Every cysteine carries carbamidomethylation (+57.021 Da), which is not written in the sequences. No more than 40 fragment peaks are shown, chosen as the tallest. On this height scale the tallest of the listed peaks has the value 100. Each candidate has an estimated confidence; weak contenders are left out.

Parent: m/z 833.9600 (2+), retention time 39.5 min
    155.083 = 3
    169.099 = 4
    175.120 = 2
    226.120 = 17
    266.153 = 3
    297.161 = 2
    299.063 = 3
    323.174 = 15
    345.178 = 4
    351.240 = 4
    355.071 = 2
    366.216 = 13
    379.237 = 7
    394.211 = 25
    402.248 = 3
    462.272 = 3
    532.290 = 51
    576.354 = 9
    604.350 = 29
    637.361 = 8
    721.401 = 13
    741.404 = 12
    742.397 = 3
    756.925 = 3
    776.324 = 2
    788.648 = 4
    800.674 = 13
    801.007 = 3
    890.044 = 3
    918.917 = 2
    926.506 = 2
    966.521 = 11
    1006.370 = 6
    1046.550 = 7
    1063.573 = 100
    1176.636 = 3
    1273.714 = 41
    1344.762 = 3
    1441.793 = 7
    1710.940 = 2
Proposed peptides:
1. PGAPAPLPPQPQNGLGR: 0.99
Molecular formula: C74H119N23O21; Theoretical neutral mass: 1665.8951 Da; Mass error: +6.2 ppm; Stretches of unproven order: P1-G2, P6-L7, P9-Q10, P11-N13, G14-G16
Interpreted peaks: 175.120 y1 +R; 402.248 y4 +GLG; 741.404 y7 +PQN; 966.521 y9 +PQ; 1063.573 y10 +P; 532.290 y10++; 1273.714 y12 +PL; 637.361 y12++; 1344.762 y13 +A; 1441.793 y14 +P; 721.401 y14++; 756.925 y15++ +A; 155.083 b2 +PG; 226.120 b3 +A; 323.174 b4 +P; 394.211 b5 +A; 604.350 b7 +PL; 926.506 b10 +PPQ; 1046.550 y10-NH3; 366.216 a5; 576.354 a7; 169.099 internal AP; 266.153 internal PAP; 379.237 internal PAPL

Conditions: Sample: Homo sapiens. The data were collected using HCD fragmentation.